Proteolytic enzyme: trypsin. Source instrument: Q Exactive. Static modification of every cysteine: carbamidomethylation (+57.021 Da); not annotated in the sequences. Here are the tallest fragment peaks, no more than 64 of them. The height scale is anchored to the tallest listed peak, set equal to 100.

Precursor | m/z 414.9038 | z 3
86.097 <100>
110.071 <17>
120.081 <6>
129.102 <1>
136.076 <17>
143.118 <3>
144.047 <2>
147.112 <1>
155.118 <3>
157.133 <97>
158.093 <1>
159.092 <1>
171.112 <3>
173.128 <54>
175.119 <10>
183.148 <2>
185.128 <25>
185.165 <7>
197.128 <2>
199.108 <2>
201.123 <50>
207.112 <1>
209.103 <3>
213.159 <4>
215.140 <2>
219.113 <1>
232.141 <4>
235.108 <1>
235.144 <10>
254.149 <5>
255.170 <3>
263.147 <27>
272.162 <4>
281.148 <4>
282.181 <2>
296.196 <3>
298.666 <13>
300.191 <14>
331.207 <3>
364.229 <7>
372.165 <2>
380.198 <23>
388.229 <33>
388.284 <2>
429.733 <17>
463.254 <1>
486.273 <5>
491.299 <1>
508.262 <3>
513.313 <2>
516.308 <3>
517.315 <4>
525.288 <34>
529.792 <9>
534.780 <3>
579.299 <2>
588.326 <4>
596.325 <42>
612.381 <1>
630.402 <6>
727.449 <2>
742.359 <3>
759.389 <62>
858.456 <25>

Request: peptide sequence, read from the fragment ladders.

The precursor is at m/z 414.9038, its charge is 3+, and its neutral mass is 1241.690 Da.

y series, C-terminal end first, starting from the mass of water plus a proton (19.018):
y1 175.119: +156.101 = R
y2 232.141: +57.022 = G
y3 331.207: +99.066 = V
y4 388.229: +57.022 = G
y5 525.288: +137.059 = H
y6 596.325: +71.037 = A
y7 759.389: +163.064 = Y
y8 858.456: +99.067 = V
Mass difference, last y ion to MH+: 384.24 = an unread stretch

The b-ion series, read from the N-terminus, with a start of 1.007 (one proton):
b2 185.128: +184.121 = a gap consistent with A + L/I
b3 272.162: +87.034 = S

From b 272.162, y 858.456 and the neutral mass: 113.09 = L/I

Result: (184.121 Da)SLVYAHGVGR, incomplete where a mass is shown. Mass does not tell L from I, so L stands for either.

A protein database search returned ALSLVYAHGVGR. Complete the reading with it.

AL weighs 184.121, for the gap of 184.121.
Its calculated mass is 1241.688 Da, and the precursor gives 1241.690.

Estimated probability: 0.99
Fragment annotation: imm(L/I) (86.097), imm(H) (110.071), imm(Y) (136.076), a2 (157.133), y1-NH3 (158.093), int(LS-CO) (173.128), y1 (175.119), b2 (185.128), int(LV-CO) (185.165), int(LS) (201.123), int(YA-CO) (207.112), int(AH) (209.103), int(LV) (213.159), y2 (232.141), int(YA) (235.108), b3-H2O (254.149), y5(2+) (263.147), b3 (272.162), int(SLV-H2O) (282.181), y6(2+) (298.666), int(SLV) (300.191), y3 (331.207), int(YAH) (372.165), y7(2+) (380.198), y4 (388.229), y8(2+) (429.733), int(SLVY) (463.254), y9(2+) (486.273), y5-NH3 (508.262), y5 (525.288), y10(2+) (529.792), y6-NH3 (579.299), y6 (596.325), y7-NH3 (742.359), y7 (759.389), y8 (858.456)